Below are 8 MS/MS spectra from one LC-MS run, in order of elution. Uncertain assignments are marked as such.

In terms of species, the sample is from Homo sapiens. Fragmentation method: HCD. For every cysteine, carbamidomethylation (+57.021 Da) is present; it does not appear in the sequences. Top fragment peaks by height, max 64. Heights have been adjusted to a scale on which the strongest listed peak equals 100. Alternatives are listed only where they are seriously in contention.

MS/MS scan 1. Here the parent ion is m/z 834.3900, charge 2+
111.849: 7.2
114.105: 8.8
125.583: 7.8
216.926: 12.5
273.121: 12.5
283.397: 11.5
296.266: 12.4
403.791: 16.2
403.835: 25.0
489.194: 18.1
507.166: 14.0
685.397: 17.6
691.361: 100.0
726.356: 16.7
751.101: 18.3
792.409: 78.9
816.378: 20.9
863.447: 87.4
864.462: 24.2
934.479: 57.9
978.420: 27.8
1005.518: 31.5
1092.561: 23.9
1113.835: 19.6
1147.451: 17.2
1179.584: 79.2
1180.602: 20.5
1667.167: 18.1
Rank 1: SESGQSSAAATPSTTGTK
Match confidence: very likely
Mods: none
Matched intensity: 63%
Cleavages seen: 8 of 17
Peak identities: 691.361 is y7, 863.447 is y9, 1179.584 is y13, 792.409 is y8, 934.479 is y10, 1005.518 is y11, 1092.561 is y12, 489.194 is b5, 726.356 is y16 2+, 273.121 is internal-SGQ

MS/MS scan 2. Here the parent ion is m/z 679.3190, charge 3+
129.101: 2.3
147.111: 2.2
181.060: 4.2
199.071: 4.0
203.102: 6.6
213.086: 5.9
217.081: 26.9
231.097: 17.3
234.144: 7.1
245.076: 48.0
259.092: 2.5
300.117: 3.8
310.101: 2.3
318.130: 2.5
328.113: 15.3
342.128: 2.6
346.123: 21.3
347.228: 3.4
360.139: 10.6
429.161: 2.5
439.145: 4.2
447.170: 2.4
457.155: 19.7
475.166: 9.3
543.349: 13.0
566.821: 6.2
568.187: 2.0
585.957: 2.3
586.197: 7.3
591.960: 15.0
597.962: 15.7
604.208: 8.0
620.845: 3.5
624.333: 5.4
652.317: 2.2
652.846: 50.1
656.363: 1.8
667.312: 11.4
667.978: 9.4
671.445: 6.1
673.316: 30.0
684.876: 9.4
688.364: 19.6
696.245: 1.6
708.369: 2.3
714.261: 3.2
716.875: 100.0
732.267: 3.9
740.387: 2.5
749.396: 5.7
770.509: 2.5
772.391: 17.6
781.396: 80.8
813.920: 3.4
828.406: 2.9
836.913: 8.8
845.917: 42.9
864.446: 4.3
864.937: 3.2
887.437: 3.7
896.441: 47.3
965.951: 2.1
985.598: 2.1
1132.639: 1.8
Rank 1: DETEEGAGDM[Oxidation]SQVKPVLSK
Match confidence: near certain
Mods: oxidation on M10
Matched intensity: 90%
Cleavages seen: 15 of 18
Peak identities: 716.875 is y14 2+, 781.396 is y15 2+, 652.846 is y12 2+, 245.076 is b2, 896.441 is y17 2+, 845.917 is y16 2+, 673.316 is precursor-H2O 3+, 217.081 is a2, 346.123 is b3, 457.155 is b4-H2O, 688.364 is y13 2+, 772.391 is y15-H2O 2+, 231.097 is internal-ET, 597.962 is y17 3+, 328.113 is b3-H2O, 543.349 is y5, 360.139 is internal-ETE, 684.876 is y14-CH4SO 2+, 475.166 is b4, 836.913 is y16-H2O 2+, 604.208 is b5, 586.197 is b5-H2O, 234.144 is y2, 203.102 is internal-ET-CO, 566.821 is y10 2+, 671.445 is y6, 213.086 is internal-ET-H2O, 749.396 is y15-CH4SO 2+, 624.333 is y11 2+, 864.446 is y17-CH4SO 2+, 732.267 is b7, 887.437 is y17-H2O 2+, 620.845 is y12-CH4SO 2+, 347.228 is y3, 813.920 is y16-CH4SO 2+, 714.261 is b7-H2O, 342.128 is internal-ETE-H2O, 770.509 is y7, 318.130 is a3, 259.092 is internal-EE, 447.170 is a4, 129.101 is y1-H2O, 147.111 is y1, 985.598 is y9, 1132.639 is y10, 656.363 is y13-CH4SO 2+

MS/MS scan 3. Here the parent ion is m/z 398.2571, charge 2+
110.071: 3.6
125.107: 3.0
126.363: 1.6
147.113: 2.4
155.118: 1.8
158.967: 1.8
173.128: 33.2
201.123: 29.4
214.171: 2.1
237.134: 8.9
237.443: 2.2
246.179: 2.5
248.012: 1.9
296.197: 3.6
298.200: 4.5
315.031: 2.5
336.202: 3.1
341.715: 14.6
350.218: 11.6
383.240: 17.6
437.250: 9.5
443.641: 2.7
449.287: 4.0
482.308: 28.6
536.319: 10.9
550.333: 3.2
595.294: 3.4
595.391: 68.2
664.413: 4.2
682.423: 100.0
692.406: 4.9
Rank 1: LSLVHVK
Match confidence: toss-up
Close rivals: LSIVHVK (toss-up)
I/L variants: identical fragment masses.
Peak identities under the best match: 682.423 is y6, 595.391 is y5, 173.128 is a2, 201.123 is b2, 482.308 is y4, 383.240 is y3, 341.715 is y6 2+, 350.218 is internal-LVH, 437.250 is internal-SLVH, 237.134 is internal-VH, 298.200 is y5 2+, 664.413 is y6-H2O, 449.287 is internal-LVHV, 110.071 is immonium H, 296.197 is b3-H2O, 550.333 is b5, 336.202 is internal-VHV, 246.179 is y2, 147.113 is y1

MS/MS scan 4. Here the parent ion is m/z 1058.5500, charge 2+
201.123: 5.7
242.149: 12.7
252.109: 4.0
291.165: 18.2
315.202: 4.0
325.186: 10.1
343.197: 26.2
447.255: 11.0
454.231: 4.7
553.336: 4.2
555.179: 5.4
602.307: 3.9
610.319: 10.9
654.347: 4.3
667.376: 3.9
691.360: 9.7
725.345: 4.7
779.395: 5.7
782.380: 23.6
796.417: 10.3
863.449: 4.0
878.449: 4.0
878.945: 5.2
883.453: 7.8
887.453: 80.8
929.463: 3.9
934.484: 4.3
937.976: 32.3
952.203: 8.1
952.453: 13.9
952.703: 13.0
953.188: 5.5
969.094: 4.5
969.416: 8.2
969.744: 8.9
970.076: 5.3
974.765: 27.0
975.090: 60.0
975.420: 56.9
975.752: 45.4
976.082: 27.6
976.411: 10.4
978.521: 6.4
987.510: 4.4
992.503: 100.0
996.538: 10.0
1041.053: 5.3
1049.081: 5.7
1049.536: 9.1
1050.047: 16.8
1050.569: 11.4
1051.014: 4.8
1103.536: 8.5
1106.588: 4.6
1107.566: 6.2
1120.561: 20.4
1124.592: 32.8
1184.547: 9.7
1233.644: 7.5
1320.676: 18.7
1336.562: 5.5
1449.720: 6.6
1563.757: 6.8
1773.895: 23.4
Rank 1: AAVTPLNESLQPLGDYGVGSK
Match confidence: near certain
Mods: none
Matched intensity: 59%
Cleavages seen: 13 of 20
Peak identities: 992.503 is y10, 887.453 is y17 2+, 1124.592 is b11, 937.976 is y18 2+, 343.197 is b4, 1773.895 is y17, 1120.561 is y11, 1320.676 is y13, 291.165 is y3, 1050.047 is precursor-H2O 2+ M+1, 242.149 is b3, 447.255 is y5, 610.319 is y6, 796.417 is b8, 325.186 is b4-H2O, 996.538 is b10, 1049.536 is precursor-H2O 2+, 1103.536 is y11-NH3, 883.453 is b9, 1233.644 is y12, 1563.757 is y15, 1449.720 is y14, 978.521 is b10-H2O, 1107.566 is b11-NH3, 201.123 is internal-VT, 779.395 is b8-NH3, 878.945 is y17-NH3 2+, 725.345 is y7, 454.231 is internal-PLNE, 1106.588 is b11-H2O, 987.510 is y19 2+, 654.347 is internal-PLNESL, 553.336 is b6, 878.449 is y17-H2O 2+, 315.202 is a4, 929.463 is y18-NH3 2+, 667.376 is b7

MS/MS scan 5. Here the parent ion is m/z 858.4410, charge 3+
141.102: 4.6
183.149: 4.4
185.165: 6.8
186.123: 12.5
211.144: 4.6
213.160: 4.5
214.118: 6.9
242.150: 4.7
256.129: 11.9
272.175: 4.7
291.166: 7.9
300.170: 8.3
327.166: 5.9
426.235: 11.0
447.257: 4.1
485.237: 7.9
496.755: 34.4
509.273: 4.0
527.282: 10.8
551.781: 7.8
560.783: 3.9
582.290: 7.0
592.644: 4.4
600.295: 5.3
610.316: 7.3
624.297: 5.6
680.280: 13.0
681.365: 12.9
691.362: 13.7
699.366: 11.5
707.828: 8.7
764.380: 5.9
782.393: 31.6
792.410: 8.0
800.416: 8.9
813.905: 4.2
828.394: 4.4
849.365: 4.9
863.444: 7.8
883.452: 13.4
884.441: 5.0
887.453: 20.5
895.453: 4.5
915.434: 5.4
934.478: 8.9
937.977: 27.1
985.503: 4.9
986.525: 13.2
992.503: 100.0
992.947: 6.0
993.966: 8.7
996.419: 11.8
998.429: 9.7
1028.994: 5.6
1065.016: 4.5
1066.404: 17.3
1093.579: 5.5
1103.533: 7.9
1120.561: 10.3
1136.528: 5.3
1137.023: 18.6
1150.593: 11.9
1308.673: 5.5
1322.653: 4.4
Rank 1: SSVPSAAVTPLNESLQPLGDYGVGSK
Match confidence: very likely
Mods: none
Matched intensity: 58%
Cleavages seen: 11 of 25
Peak identities: 992.503 is y10, 496.755 is y10 2+, 782.393 is y15 2+, 937.977 is y18 2+, 887.453 is y17 2+, 681.365 is b8-H2O, 256.129 is b3-H2O, 1150.593 is y23 2+, 699.366 is b8, 426.235 is internal-TPLN, 527.282 is internal-PSAAVT, 1120.561 is y11, 800.416 is b9, 291.166 is y3, 1103.533 is y11-NH3, 551.781 is y11-H2O 2+, 610.316 is y6, 582.290 is b7-H2O, 214.118 is internal-GVG, 327.166 is internal-PSAA, 600.295 is b7, 242.150 is internal-LQ, 211.144 is internal-PL, 895.453 is y9, 1322.653 is b14-H2O, 183.149 is internal-PL-CO, 447.257 is y5, 560.783 is y11 2+

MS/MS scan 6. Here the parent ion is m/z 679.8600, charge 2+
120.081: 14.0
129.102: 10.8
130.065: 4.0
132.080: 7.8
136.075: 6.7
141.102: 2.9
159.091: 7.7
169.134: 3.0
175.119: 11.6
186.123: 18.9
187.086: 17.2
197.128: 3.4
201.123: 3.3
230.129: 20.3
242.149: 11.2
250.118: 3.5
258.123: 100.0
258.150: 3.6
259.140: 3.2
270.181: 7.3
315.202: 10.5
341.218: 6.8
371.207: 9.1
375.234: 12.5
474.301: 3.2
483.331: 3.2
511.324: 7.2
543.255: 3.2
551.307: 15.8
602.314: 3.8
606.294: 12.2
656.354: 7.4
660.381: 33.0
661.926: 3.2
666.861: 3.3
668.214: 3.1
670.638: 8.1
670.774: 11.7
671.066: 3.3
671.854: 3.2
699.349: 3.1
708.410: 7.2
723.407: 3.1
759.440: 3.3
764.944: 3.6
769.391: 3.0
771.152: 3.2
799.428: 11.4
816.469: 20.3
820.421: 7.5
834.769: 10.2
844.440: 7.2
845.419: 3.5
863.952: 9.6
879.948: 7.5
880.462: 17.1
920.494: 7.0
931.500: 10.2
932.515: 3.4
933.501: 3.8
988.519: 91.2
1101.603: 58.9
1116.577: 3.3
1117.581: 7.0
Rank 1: AWIGDGVWVSIR
Match confidence: near certain
Mods: none
Matched intensity: 55%
Cleavages seen: 8 of 11
Peak identities: 258.123 is b2, 988.519 is y9, 1101.603 is y10, 660.381 is y5, 230.129 is a2, 816.469 is y7, 551.307 is y10 2+, 375.234 is y3, 175.119 is y1, 931.500 is y8, 371.207 is b3, 159.091 is immonium W, 201.123 is internal-SI, 543.255 is b5, 474.301 is y4, 699.349 is b7

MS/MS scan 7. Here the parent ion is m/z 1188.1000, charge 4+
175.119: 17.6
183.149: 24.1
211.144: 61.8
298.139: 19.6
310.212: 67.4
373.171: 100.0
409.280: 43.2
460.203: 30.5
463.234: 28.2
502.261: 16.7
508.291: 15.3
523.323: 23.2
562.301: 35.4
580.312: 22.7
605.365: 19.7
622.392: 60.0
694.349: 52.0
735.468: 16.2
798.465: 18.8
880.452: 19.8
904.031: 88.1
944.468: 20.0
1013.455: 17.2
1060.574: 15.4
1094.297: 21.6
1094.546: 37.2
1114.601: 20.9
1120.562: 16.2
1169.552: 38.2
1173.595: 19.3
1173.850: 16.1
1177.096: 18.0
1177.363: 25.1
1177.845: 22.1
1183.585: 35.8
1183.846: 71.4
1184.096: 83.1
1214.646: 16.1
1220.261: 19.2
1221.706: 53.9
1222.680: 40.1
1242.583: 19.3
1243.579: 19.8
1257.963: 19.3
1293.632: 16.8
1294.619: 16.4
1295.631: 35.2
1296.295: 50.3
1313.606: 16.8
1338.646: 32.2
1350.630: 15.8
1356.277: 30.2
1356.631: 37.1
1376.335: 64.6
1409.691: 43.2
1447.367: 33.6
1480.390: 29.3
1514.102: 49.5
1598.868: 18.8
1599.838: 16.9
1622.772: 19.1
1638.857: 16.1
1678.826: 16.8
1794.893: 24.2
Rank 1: PLVVNVLENLDSVLSENQEHEVELELLREDNEQLLTQYER via the M+1 peak
Match confidence: likely
Peak identities: 1184.096 is precursor-NH3 4+ M+2, 1183.846 is precursor-NH3 4+ M+1, 310.212 is b3, 1376.335 is y34 3+, 211.144 is b2, 622.392 is b6, 409.280 is b4, 1183.585 is precursor-NH3 4+, 1295.631 is y32 3+, 1447.367 is y36 3+, 1338.646 is y33 3+, 1480.390 is y37 3+, 183.149 is a2, 523.323 is b5, 605.365 is b6-NH3, 175.119 is y1, 1678.826 is y27 2+, 1293.632 is y10, 735.468 is b7

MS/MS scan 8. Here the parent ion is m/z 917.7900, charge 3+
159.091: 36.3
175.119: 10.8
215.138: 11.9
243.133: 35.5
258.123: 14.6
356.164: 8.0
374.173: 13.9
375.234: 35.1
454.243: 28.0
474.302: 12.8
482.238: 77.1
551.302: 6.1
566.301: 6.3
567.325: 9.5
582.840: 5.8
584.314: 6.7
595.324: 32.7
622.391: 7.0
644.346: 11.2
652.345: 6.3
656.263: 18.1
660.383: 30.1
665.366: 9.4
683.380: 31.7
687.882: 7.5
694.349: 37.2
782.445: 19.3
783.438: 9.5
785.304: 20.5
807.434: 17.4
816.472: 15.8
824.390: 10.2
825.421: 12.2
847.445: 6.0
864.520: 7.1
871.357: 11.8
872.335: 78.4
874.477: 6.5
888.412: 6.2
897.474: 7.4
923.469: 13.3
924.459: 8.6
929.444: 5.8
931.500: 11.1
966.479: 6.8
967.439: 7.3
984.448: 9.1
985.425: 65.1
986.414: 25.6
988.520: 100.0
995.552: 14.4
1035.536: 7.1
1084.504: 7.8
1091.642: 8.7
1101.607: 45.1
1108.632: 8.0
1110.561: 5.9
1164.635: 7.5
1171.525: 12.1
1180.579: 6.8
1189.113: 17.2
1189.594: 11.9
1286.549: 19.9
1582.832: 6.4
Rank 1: ELMPLVVNVLENLDSVLSENQEHE via the M+1 peak
Match confidence: very likely
Mods: none
Matched intensity: 36%
Cleavages seen: 14 of 23
Peak identities: 872.335 is y7, 985.425 is y8, 243.133 is b2, 683.380 is b6, 785.304 is y6, 1286.549 is y11, 782.445 is b7, 656.263 is y5, 1189.113 is y21 2+, 995.552 is b9, 374.173 is b3, 1171.525 is y10, 215.138 is a2, 665.366 is b6-H2O, 1108.632 is b10, 356.164 is b3-H2O, 1084.504 is y9, 622.391 is internal-PLVVNV, 1180.579 is y21-NH3 2+, 584.314 is b5, 566.301 is b5-H2O